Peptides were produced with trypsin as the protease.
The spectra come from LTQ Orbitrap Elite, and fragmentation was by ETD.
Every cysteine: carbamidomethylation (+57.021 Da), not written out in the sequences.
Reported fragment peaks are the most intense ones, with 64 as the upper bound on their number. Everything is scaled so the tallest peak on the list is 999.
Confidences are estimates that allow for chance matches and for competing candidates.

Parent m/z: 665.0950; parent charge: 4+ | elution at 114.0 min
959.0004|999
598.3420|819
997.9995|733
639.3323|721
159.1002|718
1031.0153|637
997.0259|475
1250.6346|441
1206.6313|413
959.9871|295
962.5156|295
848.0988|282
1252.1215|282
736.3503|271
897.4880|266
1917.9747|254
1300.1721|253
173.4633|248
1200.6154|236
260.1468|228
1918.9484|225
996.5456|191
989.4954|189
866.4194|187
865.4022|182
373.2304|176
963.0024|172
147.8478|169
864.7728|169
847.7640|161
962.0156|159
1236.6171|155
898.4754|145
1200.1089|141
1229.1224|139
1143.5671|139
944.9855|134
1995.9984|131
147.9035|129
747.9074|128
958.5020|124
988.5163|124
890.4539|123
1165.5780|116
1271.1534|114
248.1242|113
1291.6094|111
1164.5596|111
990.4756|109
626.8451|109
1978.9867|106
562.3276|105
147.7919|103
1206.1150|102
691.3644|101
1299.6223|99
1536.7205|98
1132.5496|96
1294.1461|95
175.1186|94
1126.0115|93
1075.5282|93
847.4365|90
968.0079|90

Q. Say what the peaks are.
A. {"175.1186": "y1", "159.1002": "z1", "260.1468": "z2", "373.2304": "z3", "598.3420": "z5", "562.3276": "z10(2+)", "626.8451": "z11(2+)", "691.3644": "z12(2+)", "747.9074": "z13(2+)", "897.4880": "z15(2+)", "962.0156": "z16(2+)", "1206.1150": "z20(2+)", "847.4365": "z21(3+)", "248.1242": "c2", "736.3503": "c6", "865.4022": "c7", "1164.5596": "c9", "1031.0153": "c17(2+)", "1143.5671": "c19(2+)", "1200.1089": "c20(2+)", "1250.6346": "c21(2+)", "847.7640": "z21(3+) M+1", "848.0988": "z21(3+) M+2", "962.5156": "z16(2+) M+1", "1200.6154": "c20(2+) M+1"}

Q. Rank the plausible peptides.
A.
- TEVPYEELWLEEGKPSRQPLTR - 0.99

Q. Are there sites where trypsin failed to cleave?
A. 1 missed, following R17.